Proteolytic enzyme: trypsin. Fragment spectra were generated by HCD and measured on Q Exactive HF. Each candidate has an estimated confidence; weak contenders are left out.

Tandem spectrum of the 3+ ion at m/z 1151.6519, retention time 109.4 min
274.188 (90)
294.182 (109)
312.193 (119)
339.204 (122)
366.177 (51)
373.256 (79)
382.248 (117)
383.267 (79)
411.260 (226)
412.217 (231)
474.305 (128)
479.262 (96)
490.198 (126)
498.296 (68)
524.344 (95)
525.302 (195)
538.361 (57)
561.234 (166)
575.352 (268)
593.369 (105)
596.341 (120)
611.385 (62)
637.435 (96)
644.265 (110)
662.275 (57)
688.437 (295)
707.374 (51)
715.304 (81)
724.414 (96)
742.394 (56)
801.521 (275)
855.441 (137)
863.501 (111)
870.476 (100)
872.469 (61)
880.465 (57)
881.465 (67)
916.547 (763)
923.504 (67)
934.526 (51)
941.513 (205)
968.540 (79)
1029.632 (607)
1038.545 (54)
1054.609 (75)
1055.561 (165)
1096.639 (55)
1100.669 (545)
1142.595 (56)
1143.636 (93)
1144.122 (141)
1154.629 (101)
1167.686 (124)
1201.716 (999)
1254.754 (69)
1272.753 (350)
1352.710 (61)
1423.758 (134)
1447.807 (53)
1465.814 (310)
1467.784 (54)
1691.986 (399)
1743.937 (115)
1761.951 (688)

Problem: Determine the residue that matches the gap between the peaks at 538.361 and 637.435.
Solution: The observed gap, 99.074, agrees with the residue mass of valine (V), 99.068.

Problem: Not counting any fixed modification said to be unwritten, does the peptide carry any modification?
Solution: Yes, namely trioxidation on C21.

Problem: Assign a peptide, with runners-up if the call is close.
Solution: LIPTLVSIMQAPADKIPAGLC(+47.98)ATAIDILTTVVR
Probability correct: 0.90

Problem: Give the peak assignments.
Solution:
1201.716,y(11)
916.547,y(8)
1761.951,y(17)
1029.632,y(9)
1100.669,y(10)
1691.986,b(16)
1272.753,y(12)
688.437,y(6)
801.521,y(7)
575.352,y(5)
412.217,internal PADK
411.260,internal PTLV
525.302,internal PADKI
561.234,internal PAGLC(+47.98)A
1423.758,y(13)
474.305,y(4)
490.198,internal PAGLC(+47.98)
1167.686,b(11)
339.204,internal IPAG
312.193,internal IPT
1743.937,y(17)-H2O
294.182,internal IPT-H2O
637.435,b(6)
274.188,y(2)
373.256,y(3)
1254.754,y(12)-H2O
498.296,internal PTLVS
872.469,y(17)-H2O++
538.361,b(5)
1096.639,b(10)